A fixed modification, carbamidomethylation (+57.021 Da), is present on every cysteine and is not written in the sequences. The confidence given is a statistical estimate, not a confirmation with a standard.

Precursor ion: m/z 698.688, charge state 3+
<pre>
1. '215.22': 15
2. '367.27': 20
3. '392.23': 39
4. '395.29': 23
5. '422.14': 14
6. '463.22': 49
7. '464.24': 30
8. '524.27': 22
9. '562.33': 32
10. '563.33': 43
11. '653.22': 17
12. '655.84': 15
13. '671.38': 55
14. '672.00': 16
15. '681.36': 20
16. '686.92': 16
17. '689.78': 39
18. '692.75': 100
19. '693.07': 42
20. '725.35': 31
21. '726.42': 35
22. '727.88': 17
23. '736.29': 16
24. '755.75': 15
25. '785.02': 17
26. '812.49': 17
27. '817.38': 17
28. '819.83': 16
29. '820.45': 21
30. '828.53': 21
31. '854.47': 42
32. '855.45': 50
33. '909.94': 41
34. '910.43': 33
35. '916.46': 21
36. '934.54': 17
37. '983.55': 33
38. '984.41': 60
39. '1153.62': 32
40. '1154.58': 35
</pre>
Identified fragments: y(9)^2 (563.33); y(11)^2 (671.38); y(12)^2 (727.88); y(13)^2 (785.02); y(14)^2 (828.53); y(15)^2 (909.94); y(16)^2 (983.55); b(7) (854.47); b(3)-17 (422.14); b(6)-17 (736.29); precursor-18^3 (692.75)
Best hit: QFYSNLTDVPLLEDQRR
Match probability: 0.99
Could also be: none close
PTMs: none; Chemical formula: C92H144N26O30; Share of listed intensity explained: 33%; Protein: Ras-GAP domain-containing protein (AB1Y20_012070, A0AB34IN32); Precursor neutral mass: 2093.042 Da; Order not shown by the fragments: V9-R17

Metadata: Biological source: Prymnesium parvum. Experimental condition: strain: 12B1; material: lyophilized cell pellet; extract: tryptic peptides (urea/SDS lysate). Protein digestion was performed with trypsin. Instrument and fragmentation method: Orbitrap Fusion, CID. Fragments were measured at unit resolution, so match them within 0.5 m/z.